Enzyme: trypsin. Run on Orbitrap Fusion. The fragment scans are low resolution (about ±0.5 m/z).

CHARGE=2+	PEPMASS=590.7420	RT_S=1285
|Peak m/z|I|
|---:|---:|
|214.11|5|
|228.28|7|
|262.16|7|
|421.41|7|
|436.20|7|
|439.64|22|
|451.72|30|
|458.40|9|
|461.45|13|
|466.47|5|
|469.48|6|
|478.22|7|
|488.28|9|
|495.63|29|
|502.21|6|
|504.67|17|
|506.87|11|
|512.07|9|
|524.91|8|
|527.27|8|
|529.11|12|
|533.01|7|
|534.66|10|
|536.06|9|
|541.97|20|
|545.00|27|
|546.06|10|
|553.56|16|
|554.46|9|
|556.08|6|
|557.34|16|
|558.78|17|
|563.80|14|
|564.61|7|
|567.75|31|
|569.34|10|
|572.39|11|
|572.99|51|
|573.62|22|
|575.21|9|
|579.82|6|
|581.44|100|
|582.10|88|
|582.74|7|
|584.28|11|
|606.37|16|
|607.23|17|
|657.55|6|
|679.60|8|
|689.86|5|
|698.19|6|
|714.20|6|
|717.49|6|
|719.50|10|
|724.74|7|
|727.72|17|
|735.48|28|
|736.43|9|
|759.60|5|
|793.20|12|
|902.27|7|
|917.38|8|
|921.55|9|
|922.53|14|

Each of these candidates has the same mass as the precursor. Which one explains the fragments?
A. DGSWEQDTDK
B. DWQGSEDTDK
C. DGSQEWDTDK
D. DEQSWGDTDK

Best fit: A
Count the b and y ions that match: 9 for A, 4 for B, 7 for C and 3 for D.

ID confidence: firm, 99%
Fragment annotation: 581.44 precursor-H2O++, 735.48 y6, 504.67 y8++, 557.34 b5-H2O, 606.37 y5, 461.45 y7++, 575.21 b5, 921.55 y7, 736.43 y6 isotope, 902.27 b8-NH3, 478.22 y4, 262.16 y2